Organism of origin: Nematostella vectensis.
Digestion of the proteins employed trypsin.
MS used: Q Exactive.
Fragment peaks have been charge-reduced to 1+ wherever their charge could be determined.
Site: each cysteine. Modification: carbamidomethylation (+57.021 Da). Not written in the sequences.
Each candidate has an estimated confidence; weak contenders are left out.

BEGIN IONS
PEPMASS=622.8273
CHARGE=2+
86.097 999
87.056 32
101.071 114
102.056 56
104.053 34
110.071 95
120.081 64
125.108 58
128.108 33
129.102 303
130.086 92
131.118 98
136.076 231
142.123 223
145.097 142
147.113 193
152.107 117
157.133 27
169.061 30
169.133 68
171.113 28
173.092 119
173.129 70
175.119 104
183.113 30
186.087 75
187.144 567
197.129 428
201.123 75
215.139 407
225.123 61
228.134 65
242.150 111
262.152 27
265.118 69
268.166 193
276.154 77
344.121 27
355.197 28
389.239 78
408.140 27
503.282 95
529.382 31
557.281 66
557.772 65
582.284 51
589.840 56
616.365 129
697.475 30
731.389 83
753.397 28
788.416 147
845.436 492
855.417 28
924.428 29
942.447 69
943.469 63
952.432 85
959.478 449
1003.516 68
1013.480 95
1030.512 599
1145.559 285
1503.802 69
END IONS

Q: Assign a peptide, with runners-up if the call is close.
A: LTANGGDLNLEK
Probability: 99%

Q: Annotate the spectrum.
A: 86.10 imm. L/I | 87.06 imm. N | 102.06 imm. E | 129.10 y1-H2O | 130.09 y1-NH3 | 145.10 int TA-CO | 147.11 y1 | 173.09 int TA | 186.09 int AN | 187.14 a2 | 197.13 b2-H2O | 215.14 b2 | 228.13 int LN | 268.17 b3-H2O | 276.15 y2 | 344.12 int NGGD | 389.24 y3 | 503.28 y4 | 557.28 y11-H2O++ | 557.77 y11-NH3++ | 616.37 y5 | 731.39 y6 | 788.42 y7 | 845.44 y8 | 942.45 y9-NH3 | 959.48 y9 | 1013.48 y10-NH3 | 1030.51 y10